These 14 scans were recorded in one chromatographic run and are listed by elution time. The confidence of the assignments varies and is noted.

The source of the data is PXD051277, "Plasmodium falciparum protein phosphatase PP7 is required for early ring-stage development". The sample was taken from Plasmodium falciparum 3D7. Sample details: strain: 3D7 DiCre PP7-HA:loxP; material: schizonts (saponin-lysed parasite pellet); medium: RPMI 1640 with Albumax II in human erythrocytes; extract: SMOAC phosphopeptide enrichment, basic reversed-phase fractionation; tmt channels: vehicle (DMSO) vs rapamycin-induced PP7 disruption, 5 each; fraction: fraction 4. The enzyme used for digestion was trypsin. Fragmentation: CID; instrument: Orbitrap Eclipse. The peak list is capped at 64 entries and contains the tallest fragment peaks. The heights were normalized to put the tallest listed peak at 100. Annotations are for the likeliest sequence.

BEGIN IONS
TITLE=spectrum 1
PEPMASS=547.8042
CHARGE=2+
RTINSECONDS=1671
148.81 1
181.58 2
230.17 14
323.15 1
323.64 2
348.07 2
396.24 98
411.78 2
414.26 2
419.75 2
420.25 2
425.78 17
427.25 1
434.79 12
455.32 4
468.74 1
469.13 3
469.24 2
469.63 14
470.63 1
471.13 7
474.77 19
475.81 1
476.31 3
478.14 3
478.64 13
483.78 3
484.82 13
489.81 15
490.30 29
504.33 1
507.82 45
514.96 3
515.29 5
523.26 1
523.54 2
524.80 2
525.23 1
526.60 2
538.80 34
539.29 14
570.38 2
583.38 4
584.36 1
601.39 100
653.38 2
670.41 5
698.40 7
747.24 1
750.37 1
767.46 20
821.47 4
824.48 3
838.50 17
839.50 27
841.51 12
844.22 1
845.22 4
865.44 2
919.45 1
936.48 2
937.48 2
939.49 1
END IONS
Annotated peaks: -
Potential peptides: no reliable match

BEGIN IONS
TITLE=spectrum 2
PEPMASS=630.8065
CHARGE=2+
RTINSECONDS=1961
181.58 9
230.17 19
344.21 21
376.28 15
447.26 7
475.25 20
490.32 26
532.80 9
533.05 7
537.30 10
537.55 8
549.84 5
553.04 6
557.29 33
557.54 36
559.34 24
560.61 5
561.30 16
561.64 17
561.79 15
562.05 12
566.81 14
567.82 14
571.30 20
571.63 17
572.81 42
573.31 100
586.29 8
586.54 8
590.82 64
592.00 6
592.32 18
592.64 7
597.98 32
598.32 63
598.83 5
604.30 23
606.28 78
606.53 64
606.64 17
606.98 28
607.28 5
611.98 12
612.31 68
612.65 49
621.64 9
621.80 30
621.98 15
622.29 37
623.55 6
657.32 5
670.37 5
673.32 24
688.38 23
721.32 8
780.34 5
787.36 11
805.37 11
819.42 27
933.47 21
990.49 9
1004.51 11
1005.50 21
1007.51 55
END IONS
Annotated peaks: -
Potential peptides: no confident match

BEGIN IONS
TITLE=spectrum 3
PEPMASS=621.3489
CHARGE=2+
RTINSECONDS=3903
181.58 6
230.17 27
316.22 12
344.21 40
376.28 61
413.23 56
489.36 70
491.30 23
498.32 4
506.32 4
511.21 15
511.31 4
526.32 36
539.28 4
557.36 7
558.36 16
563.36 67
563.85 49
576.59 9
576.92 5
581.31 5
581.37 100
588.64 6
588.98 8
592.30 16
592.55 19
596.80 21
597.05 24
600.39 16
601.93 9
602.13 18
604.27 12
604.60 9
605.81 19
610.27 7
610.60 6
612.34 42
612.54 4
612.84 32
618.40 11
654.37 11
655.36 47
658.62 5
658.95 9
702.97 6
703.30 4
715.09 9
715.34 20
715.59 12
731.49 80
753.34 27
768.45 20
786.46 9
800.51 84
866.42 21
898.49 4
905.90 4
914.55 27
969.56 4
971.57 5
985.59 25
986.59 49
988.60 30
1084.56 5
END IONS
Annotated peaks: 376.28 -> y1+ | 489.36 -> y2+ | 618.40 -> y3+ | 731.49 -> y4+ | 898.49 -> y5+ | 344.21 -> b2+ | 511.21 -> b3+ | 753.34 -> b5+ | 866.42 -> b6+ | 600.39 -> y3-H2O+ | 800.51 -> y5-H3PO4+ | 413.23 -> b3-H3PO4+ | 526.32 -> b4-H3PO4+ | 655.36 -> b5-H3PO4+ | 768.45 -> b6-H3PO4+ | 316.22 -> a2+ | 612.34 -> p-H2O++ | 612.84 -> p-NH3++ | 230.17 -> tag ion
Potential peptides: {"(+229.16)-GGS(+79.97)LELK(+229.16)": "uncertain", "(+229.16)-GS(+79.97)GLELK(+229.16)": "outside chance"}
The order of two neighbouring residues is in doubt.

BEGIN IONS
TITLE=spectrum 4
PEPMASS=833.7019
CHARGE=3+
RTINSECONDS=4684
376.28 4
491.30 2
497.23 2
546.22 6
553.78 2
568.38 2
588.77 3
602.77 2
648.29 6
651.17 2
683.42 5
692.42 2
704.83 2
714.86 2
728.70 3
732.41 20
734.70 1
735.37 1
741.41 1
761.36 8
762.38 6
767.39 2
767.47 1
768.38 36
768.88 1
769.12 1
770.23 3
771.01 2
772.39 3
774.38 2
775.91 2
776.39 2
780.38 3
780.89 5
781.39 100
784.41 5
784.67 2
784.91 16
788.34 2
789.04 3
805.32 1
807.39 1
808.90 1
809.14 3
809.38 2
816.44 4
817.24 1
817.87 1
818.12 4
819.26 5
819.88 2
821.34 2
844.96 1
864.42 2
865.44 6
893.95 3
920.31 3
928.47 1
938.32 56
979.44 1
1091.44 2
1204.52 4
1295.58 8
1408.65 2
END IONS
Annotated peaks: -
Potential peptides: no reliable match

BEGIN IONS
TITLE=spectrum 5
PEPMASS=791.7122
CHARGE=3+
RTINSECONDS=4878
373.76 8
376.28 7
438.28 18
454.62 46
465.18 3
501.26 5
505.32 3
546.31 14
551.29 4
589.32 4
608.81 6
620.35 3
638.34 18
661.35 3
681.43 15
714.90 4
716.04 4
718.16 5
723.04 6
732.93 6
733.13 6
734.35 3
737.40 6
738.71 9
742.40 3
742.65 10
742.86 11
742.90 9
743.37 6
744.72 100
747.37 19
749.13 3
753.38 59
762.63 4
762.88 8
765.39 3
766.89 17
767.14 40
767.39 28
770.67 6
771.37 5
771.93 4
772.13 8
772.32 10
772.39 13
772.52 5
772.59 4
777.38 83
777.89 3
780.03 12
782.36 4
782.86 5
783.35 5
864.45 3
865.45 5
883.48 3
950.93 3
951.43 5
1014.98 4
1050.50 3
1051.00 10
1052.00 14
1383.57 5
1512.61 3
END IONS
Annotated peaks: -
Potential peptides: no confident match

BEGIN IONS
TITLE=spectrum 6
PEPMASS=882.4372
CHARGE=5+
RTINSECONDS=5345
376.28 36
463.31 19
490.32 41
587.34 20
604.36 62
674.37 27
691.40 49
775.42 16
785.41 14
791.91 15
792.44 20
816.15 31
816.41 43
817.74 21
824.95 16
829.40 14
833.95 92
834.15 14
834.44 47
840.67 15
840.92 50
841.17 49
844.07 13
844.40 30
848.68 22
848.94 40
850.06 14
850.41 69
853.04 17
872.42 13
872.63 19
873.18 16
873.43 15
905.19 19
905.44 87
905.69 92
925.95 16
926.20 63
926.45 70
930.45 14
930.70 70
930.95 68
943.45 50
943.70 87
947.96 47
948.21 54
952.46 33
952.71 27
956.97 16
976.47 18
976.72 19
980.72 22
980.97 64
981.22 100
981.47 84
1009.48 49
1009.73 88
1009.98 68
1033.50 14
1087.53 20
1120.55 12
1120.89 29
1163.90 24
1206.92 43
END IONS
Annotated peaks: -
Potential peptides: no confident match

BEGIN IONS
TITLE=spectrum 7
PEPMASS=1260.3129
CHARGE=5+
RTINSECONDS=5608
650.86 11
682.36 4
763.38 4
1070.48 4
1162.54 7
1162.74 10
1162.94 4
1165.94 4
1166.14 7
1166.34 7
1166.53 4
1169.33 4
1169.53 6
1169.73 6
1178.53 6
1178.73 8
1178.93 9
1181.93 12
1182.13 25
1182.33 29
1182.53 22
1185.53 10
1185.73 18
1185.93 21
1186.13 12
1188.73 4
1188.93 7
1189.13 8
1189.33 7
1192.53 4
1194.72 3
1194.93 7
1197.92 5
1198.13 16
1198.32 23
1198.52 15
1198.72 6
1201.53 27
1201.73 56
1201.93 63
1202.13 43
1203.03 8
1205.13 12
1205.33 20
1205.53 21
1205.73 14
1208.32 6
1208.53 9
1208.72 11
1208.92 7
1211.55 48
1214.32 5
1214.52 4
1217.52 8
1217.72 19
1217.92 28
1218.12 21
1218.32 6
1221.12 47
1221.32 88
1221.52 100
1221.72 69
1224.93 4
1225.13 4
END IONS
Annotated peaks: -
Potential peptides: no peptide assigned

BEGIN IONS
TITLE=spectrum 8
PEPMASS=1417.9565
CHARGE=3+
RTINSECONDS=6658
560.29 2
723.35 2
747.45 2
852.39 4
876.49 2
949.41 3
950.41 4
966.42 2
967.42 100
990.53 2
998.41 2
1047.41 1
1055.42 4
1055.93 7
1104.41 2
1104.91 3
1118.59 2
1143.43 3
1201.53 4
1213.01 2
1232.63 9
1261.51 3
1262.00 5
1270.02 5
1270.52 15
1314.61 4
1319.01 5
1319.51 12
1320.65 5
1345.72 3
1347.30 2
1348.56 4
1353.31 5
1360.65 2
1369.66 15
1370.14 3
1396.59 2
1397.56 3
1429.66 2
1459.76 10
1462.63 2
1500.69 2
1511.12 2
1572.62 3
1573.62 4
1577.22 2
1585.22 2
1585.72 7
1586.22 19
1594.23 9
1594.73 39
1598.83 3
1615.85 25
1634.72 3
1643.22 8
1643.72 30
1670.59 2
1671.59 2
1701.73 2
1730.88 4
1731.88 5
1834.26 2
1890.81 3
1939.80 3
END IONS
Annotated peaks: -
Potential peptides: not identified

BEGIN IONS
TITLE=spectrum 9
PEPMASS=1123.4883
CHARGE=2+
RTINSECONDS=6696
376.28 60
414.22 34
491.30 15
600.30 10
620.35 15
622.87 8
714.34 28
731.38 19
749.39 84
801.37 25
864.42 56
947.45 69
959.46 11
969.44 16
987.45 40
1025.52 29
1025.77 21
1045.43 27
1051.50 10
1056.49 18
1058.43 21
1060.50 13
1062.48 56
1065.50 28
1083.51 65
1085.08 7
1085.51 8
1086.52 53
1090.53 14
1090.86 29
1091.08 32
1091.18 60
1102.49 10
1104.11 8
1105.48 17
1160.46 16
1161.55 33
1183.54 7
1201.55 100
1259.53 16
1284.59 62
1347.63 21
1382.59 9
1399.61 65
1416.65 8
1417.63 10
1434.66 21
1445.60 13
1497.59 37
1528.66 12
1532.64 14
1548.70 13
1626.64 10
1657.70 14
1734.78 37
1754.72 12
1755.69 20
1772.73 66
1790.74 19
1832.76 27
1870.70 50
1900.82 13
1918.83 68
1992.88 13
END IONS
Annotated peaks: -
Potential peptides: unknown

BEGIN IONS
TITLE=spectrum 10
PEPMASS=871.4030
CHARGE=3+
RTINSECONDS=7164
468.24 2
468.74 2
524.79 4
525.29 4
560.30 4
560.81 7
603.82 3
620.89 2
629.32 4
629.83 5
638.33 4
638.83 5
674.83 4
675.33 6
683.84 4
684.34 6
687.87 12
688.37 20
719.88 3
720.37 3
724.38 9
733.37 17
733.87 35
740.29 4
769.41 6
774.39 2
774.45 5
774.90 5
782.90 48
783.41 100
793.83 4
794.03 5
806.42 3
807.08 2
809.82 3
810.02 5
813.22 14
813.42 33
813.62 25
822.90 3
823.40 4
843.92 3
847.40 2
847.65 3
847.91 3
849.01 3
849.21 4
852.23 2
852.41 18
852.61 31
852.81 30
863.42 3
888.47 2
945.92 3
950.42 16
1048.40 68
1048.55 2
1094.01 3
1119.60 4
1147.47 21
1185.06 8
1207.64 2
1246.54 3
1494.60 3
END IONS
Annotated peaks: -
Potential peptides: unassigned

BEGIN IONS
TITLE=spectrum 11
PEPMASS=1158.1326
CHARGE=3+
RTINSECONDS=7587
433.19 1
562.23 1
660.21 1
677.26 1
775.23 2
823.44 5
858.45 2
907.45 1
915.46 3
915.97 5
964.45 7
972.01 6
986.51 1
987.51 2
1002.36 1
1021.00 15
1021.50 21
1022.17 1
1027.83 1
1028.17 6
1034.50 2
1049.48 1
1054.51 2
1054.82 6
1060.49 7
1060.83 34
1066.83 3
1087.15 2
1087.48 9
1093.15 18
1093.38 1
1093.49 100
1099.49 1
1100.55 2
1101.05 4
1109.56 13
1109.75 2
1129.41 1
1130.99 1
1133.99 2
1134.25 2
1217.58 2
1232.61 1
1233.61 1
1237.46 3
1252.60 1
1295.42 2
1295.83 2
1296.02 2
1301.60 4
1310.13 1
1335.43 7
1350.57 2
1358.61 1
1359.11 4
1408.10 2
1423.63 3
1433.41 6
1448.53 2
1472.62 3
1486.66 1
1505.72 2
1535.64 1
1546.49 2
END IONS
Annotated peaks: -
Potential peptides: unidentified

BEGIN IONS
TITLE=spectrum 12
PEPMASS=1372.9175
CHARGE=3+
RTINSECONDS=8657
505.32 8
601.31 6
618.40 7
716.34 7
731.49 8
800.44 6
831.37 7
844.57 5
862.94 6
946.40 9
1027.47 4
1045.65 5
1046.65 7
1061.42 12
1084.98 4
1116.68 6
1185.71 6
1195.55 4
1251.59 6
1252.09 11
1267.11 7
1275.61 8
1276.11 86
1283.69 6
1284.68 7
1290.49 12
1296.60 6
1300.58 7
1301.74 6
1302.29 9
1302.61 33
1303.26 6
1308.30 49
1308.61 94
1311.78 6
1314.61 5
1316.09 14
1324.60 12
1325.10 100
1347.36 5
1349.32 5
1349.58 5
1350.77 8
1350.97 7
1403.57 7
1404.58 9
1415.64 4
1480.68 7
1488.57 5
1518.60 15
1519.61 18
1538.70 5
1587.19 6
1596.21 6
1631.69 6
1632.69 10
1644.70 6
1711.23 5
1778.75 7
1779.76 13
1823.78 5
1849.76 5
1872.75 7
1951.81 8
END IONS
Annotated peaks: -
Potential peptides: unassigned

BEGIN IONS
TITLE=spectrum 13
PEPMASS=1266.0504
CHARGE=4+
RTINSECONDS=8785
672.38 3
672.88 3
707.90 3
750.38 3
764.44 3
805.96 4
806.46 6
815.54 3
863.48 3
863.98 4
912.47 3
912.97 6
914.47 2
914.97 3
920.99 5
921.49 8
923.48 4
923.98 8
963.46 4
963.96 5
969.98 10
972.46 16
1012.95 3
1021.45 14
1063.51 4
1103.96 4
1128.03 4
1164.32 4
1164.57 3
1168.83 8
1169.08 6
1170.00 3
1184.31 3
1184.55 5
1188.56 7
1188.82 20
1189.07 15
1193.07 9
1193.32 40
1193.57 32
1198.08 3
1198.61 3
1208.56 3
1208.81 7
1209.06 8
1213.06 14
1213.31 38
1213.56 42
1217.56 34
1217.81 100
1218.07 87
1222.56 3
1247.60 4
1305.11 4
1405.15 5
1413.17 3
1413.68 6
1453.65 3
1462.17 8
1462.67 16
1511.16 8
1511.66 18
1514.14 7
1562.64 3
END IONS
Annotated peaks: -
Potential peptides: unknown

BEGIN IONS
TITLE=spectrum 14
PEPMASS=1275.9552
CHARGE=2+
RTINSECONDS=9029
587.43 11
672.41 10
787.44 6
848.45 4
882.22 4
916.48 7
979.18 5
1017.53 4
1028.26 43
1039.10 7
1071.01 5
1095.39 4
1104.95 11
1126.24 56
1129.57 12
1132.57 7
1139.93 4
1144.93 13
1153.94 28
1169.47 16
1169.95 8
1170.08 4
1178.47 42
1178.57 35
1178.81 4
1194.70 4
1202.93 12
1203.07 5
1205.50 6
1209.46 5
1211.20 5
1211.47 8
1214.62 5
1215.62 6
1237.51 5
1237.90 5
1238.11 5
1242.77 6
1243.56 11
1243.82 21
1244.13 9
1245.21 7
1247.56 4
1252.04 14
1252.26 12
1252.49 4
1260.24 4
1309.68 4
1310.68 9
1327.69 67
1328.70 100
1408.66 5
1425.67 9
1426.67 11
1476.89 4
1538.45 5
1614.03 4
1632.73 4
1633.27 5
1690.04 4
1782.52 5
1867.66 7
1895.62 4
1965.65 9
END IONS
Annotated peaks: -
Potential peptides: unknown